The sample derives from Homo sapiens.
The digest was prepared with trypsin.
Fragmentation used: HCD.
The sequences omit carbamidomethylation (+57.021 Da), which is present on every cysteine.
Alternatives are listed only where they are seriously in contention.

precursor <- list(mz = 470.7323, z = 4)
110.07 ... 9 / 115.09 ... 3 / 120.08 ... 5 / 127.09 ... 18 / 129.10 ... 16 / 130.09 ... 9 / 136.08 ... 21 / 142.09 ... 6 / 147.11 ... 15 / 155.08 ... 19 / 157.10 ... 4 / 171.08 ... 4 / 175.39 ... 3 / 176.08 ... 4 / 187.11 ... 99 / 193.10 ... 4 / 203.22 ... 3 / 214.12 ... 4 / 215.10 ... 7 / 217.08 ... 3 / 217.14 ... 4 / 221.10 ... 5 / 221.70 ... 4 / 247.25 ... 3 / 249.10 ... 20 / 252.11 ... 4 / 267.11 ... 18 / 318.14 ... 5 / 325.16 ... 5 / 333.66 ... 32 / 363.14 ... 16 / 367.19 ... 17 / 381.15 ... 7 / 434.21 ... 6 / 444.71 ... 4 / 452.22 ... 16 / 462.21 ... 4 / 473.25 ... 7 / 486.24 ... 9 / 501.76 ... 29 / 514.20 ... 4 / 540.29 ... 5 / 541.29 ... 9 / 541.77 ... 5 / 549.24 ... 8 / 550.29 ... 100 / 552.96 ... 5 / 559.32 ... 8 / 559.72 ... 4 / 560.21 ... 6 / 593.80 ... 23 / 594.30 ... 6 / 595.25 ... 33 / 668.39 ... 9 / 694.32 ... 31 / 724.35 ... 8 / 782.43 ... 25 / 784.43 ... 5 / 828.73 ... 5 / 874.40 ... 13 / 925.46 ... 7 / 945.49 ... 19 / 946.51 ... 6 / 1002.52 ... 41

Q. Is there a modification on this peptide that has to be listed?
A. No.

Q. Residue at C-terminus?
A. Lysine [K].

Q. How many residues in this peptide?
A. Length: 16 residues.

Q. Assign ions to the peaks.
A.
147.11,y1
668.39,y5
782.43,y6
945.49,y7
473.25,y7^2+
1002.52,y8
501.76,y8^2+
550.29,y9^2+
367.19,y9^3+
593.80,y10^2+
215.10,b2
595.25,b5
694.32,b6
129.10,y1-18
130.09,y1-17
541.77,y9-17^2+
187.11,a2
127.09,int. PG-28
155.08,int. PG
214.12,int. NV
249.10,int. EH-18
252.11,int. HN
267.11,int. EH
318.14,int. PGY
363.14,int. EHN-18
381.15,int. EHN
110.07,Imm-H
120.08,Imm-F
136.08,Imm-Y

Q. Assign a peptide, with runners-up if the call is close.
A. DVEHNVSPGYNFRFAK (99%)

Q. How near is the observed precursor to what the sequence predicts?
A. Calc. m/z 470.7326, error -0.6 ppm.

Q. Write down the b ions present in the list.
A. b2, b5 and b6.